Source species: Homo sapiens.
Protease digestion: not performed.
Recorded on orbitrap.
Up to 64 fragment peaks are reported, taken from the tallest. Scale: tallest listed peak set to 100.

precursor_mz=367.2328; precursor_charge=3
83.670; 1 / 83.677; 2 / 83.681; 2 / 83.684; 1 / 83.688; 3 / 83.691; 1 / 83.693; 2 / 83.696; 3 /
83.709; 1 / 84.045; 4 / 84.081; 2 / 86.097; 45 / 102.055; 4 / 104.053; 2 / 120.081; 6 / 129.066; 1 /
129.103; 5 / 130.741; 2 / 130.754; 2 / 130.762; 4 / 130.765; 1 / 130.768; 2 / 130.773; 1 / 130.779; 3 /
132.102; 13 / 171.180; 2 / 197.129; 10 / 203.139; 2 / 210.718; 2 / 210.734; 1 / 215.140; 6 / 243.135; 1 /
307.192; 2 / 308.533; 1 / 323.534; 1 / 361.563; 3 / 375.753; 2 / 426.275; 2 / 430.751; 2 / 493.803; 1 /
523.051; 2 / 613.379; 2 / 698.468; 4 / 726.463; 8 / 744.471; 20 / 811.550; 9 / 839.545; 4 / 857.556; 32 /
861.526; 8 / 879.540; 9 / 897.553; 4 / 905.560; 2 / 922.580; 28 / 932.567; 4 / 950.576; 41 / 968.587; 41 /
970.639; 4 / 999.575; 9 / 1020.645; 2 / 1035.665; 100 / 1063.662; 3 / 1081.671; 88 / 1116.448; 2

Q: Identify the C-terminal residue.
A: Leucine or isoleucine, written L/I.

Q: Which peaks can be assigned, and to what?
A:
* 132.102 = y1+ +L
* 203.139 = y2+ +A
* 744.471 = y6+
* 857.556 = y7+ +L
* 970.639 = y8+ +L
* 243.135 = b2+ +EL
* 897.553 = b7+
* 968.587 = b8+ +A
* 726.463 = y6-H2O+
* 839.545 = y7-H2O+
* 375.753 = b6-H2O++
* 879.540 = b7-H2O+
* 950.576 = b8-H2O+
* 102.055 = a1+
* 215.140 = a2+
* 84.045 = imm E-H2O
* 84.081 = imm K-NH3
* 86.097 = imm L/I

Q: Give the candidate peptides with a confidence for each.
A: ELLKRKEAL [very high, 99%]

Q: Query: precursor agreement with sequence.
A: +0.4 ppm, based on a calculated m/z of 367.2326.

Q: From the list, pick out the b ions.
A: b2, b7 and b8.

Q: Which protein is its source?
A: Actin filament-associated protein 1 (AFAP1, Q8N556), residues 573 to 581.